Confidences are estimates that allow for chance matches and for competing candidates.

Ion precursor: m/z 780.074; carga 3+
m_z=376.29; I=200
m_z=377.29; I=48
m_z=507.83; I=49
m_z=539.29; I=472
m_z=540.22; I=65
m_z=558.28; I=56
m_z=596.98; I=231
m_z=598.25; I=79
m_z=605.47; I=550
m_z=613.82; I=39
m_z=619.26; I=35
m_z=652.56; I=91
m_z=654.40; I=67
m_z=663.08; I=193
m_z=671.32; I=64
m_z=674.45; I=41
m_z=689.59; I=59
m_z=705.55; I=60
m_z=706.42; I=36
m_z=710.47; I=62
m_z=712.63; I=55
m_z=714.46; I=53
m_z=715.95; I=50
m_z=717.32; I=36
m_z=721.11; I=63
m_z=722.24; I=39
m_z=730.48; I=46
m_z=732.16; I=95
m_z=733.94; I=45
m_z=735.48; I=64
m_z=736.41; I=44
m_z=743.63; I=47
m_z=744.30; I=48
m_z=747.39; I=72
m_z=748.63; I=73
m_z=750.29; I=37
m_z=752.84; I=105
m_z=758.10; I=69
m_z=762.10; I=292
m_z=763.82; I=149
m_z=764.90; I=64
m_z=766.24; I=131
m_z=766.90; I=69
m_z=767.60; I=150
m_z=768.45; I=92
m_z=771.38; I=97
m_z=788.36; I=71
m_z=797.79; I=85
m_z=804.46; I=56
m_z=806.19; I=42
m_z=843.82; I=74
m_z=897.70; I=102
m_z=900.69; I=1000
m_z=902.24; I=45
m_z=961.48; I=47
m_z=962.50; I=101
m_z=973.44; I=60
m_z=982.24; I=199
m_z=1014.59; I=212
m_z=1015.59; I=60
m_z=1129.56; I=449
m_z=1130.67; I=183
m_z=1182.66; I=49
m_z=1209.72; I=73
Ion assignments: y1+ +K[+229.1629] (376.29), y2+ +Y (539.29), y3+ +L (652.56), y5+ +MN (897.70), y8+ +PSQ (1209.72), y8++ (605.47), y9++ +D (663.08), b3+ +[+229.1629]-EEW (674.45), b4+ +N (788.36), b6+ +LL (1014.59), b7+ +D (1129.56), b8++ +P (613.82), b13++ (900.69), b14++ +Y (982.24), b4-NH3+ (771.38), y1+ isotope (377.29), y2+ isotope (540.22), b6+ isotope (1015.59), b7+ isotope (1130.67)
Leading candidate: [+229.1629]-EEWNLLDPSQMNLYK[+229.1629], almost certain
Chemical formula: C100[13C]8H166N22[15N]2O31S
Monoisotopic mass: 2337.2081 Da
Neutral mass: 2337.200 Da

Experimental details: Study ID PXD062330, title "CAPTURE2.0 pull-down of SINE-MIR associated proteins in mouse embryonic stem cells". Organism of origin: Mus musculus. Experimental condition: strain: embryonic stem cells; material: cells; extract: CAPTURE2.0 biotin pull-down (biotinylated dCas9 with MIR-targeting sgRNAs). The proteins were cleaved with trypsin. Data were collected with CID fragmentation on Orbitrap Eclipse. Expect fragment mass errors of up to 0.5 m/z.